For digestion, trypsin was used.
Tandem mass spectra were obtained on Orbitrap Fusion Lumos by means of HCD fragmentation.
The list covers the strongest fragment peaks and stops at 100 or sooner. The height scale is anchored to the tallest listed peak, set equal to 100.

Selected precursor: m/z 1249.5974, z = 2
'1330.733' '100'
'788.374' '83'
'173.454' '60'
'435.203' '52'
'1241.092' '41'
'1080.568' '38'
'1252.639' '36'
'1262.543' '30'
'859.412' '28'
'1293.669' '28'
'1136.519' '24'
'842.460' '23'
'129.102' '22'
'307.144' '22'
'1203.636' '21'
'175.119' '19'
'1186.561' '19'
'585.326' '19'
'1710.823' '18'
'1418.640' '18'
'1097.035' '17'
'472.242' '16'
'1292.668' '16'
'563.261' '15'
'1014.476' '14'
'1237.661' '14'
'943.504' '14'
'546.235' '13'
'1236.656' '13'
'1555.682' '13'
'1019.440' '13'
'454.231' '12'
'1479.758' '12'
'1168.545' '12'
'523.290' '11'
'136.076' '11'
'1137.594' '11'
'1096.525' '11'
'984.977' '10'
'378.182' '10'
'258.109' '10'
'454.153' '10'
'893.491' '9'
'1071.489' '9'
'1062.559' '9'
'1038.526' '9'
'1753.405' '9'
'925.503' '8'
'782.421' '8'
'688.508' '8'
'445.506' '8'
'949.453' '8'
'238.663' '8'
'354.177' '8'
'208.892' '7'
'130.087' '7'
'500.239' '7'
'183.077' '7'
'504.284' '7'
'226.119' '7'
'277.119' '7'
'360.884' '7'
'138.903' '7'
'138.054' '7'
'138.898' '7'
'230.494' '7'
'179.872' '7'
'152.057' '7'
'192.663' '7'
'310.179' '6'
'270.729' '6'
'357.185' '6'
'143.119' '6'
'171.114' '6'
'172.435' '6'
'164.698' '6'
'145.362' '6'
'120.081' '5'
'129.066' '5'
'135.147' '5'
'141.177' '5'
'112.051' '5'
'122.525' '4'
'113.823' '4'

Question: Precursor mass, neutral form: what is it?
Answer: Evaluating 2 × (m/z − 1.00728) gives 2497.180 Da.

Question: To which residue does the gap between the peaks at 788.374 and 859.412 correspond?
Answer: Spacing 71.038 -> alanine (A), residue mass 71.037.

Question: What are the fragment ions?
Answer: y2 (307.14); y3 (378.18); y4 (435.20); y5 (563.26); y7 (788.37); y8 (859.41); y9 (1019.44); y11 (1262.54); y13 (1418.64); y14 (1555.68); y20++ (1071.49); b4 (472.24); b5 (585.33); b8 (842.46); b9 (943.50); b10 (1080.57); b11 (1137.59); b12 (1236.66); b13 (1293.67); b14 (1479.76); b16 (1710.82); b21++ (1096.53); y1-H2O (129.10); y1-NH3 (130.09); y5-NH3 (546.24); b4-H2O (454.23); b9-H2O (925.50); b10-H2O (1062.56); precursor-NH3++ (1241.09); int. GA (129.07); int. GL-CO (143.12); int. GL (171.11); int. PQ (226.12); int. PQQ (354.18); b21++ M+1 (1097.04); b12 M+1 (1237.66)

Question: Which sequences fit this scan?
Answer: EVKDISGLTHGVGWC[Carbamidomethyl]APQQGAC[Carbamidomethyl]K [secure]

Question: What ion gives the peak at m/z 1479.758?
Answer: The signal at m/z 1479.758 corresponds to b14, namely the first 14 residues (EVKDISGLTHGVGW), charge 1+.